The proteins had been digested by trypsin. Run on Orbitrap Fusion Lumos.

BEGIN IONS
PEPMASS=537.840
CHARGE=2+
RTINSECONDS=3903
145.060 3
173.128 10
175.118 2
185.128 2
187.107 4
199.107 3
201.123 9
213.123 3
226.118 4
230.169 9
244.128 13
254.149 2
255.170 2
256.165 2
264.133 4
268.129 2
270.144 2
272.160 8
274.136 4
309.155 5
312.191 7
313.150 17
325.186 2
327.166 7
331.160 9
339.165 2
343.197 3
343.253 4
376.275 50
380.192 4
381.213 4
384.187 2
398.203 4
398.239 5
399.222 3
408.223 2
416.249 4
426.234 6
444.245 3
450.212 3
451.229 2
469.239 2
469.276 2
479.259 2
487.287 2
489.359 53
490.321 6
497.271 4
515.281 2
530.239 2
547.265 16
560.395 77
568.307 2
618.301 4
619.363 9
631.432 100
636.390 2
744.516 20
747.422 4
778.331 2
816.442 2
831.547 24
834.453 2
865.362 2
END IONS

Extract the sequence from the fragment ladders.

Precursor neutral mass is 1073.665 Da (m/z 537.840, charge state 2+).

y series, C-terminal end first, starting from the mass of water plus a proton (19.018):
y1 376.275: +357.257 = K(+229.16)
y2 489.359: +113.084 = L/I
y3 560.395: +71.036 = A
y4 631.432: +71.037 = A
y5 744.516: +113.084 = L/I
y6 831.547: +87.031 = S
MH+ minus the last y ion: 243.13 = a gap that may be R + S (this step gives no order)

b-ion series, N-terminus onward, starting at 1.007 (a proton):
b2 145.060: +144.053 = a gap that may be G + S (this step gives no order)
b3 244.128: +99.068 = V
b4 331.160: +87.032 = S
b5 444.245: +113.085 = L/I
b6 515.281: +71.036 = A
Step from the last b ion to MH+ less water: 541.38 = an unresolved gap

What the steps support is [144.053]VSLAALK(tmt); they leave the rest open. Any L could be I.

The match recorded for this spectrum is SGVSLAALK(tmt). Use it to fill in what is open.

SG weighs 144.053, for the gap of 144.053.
The peptide's calculated mass is 1073.665 Da.

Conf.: near certain, 99%
Identified fragments: 145.060 [b2], 173.128 [internal SL-CO], 185.128 [internal LA], 187.107 [internal VS], 201.123 [internal SL], 226.118 [b3-H2O], 230.169 [intact tag], 244.128 [b3], 254.149 [internal SLA-H2O], 256.165 [internal LAA], 272.160 [internal SLA], 313.150 [b4-H2O], 331.160 [b4], 343.197 [internal SLAA], 376.275 [y1], 416.249 [a5], 426.234 [b5-H2O], 444.245 [b5], 487.287 [a6], 489.359 [y2], 497.271 [b6-H2O], 515.281 [b6], 560.395 [y3], 568.307 [b7-H2O], 631.432 [y4], 744.516 [y5], 831.547 [y6]